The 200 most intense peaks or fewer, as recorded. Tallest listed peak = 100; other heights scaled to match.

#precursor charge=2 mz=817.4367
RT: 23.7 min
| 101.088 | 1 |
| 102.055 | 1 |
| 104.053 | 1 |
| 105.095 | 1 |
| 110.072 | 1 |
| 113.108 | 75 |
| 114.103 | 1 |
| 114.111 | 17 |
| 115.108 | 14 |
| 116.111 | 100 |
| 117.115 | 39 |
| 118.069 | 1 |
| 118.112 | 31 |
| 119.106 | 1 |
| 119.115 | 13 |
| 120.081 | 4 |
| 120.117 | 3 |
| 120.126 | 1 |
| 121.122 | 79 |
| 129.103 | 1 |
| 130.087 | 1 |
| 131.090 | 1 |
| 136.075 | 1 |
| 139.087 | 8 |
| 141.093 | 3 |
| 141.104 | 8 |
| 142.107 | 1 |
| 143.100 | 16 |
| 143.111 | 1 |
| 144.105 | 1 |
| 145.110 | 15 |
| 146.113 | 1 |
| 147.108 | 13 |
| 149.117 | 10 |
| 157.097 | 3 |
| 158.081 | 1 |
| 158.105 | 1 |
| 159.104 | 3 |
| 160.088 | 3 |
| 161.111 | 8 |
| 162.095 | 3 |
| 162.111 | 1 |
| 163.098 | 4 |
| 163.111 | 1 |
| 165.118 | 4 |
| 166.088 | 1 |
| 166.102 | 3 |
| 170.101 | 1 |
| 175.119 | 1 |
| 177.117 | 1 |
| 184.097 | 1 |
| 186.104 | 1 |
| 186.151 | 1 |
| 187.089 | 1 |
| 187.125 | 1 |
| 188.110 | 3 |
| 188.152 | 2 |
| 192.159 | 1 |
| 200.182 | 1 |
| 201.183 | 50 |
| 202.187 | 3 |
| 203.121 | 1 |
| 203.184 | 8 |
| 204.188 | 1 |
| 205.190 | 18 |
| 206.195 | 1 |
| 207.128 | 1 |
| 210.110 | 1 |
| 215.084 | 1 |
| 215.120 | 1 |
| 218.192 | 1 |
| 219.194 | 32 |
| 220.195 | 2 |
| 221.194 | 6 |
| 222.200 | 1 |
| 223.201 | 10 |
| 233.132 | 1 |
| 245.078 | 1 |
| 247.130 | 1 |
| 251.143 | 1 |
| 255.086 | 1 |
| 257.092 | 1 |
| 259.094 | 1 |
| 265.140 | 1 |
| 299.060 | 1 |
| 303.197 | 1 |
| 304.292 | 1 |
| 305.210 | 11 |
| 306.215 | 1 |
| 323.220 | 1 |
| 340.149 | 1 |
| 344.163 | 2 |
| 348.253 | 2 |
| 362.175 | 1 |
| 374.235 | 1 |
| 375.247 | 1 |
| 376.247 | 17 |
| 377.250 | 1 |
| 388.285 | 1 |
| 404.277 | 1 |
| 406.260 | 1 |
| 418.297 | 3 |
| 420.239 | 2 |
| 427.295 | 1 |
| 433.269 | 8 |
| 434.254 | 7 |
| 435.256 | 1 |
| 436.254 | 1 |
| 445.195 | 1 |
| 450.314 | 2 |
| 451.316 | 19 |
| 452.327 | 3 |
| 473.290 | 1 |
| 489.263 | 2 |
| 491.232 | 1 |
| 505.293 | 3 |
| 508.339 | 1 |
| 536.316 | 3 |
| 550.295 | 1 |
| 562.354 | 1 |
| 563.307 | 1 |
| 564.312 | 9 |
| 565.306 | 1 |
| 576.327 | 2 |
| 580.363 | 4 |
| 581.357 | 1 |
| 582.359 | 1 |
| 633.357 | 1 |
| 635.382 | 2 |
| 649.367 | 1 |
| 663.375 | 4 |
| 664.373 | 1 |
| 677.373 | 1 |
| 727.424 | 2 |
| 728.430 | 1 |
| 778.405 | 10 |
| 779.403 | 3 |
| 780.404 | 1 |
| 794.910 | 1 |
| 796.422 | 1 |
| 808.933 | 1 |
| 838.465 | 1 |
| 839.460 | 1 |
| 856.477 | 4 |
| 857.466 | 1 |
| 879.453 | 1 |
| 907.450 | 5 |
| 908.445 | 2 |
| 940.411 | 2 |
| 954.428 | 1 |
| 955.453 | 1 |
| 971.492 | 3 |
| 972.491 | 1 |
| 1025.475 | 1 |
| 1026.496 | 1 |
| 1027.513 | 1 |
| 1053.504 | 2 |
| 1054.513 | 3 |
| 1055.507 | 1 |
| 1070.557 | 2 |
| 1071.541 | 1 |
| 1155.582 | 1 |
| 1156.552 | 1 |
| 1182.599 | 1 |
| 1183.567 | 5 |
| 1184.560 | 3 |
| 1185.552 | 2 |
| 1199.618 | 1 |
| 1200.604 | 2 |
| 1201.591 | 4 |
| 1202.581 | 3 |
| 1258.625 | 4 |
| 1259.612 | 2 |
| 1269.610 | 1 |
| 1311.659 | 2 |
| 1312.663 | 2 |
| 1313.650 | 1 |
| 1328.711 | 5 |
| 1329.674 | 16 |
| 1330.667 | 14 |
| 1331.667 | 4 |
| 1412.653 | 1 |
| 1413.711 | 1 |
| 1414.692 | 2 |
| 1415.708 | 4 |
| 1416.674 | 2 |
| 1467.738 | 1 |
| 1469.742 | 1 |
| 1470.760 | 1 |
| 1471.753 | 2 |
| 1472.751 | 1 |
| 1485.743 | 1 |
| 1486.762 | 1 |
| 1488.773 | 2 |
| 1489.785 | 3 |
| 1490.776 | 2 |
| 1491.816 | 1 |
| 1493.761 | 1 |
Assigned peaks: y(1) +K[+304.2054] at 451.316, y(2) +E at 580.363, y(3) +F at 727.424, y(4) +E at 856.477, y(5) +D at 971.492, y(6) +V at 1070.557, y(7) +M at 1201.591, y(8) +G at 1258.625, b(1) +[+304.2054]-A at 376.247, b(2) +G at 433.269, b(3) +M at 564.312, b(4) +V at 663.375, b(5) +D at 778.405, b(6) +E at 907.450, b(7) +F at 1054.513, b(8) +E at 1183.567, y(2)-H2O at 562.354, y(4)-H2O at 838.465, a(1) at 348.253, a(3) at 536.316, a(4) at 635.382, a(6) at 879.453, p-NH3^2 at 808.933, E immonium at 102.055, M immonium at 104.053, tag ion at 305.210, reporter at 113.108, reporter at 114.103, reporter at 114.111, reporter at 115.108, reporter at 116.111, reporter at 117.115, reporter at 118.112, reporter at 119.106, reporter at 119.115, reporter at 120.117, reporter at 121.122, tag ion 13C at 306.215, b(1) 13C at 377.250, b(4) 13C at 664.373, y(3) 13C at 728.430, b(5) 13C at 779.403, b(5) 13C2 at 780.404, y(5) 13C at 972.491, b(8) 13C at 1184.560
Leading candidate: [+304.2054]-AGMVDEFEK[+304.2054] (99%)
Modifications: an iTRAQ 8-plex tag on the N-terminus and an iTRAQ 8-plex tag on K9; Error: -3.3 ppm; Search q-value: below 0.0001; Precursor neutral mass: 1632.859 Da; Order taken from the database: none

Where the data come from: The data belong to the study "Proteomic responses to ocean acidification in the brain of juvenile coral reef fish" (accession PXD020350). Biological source: Acanthochromis polyacanthus. Conditions of this sample: material: whole brain; time: juvenile, 5 weeks old; extract: protein, tryptic peptides, SCX fractionated; mixed channels: control and elevated CO2 (short-term, long-term, inter-generational) for sensitive and tolerant parental phenotypes. Enzyme used for proteolysis: trypsin. Acquisition was done on Q Exactive HF.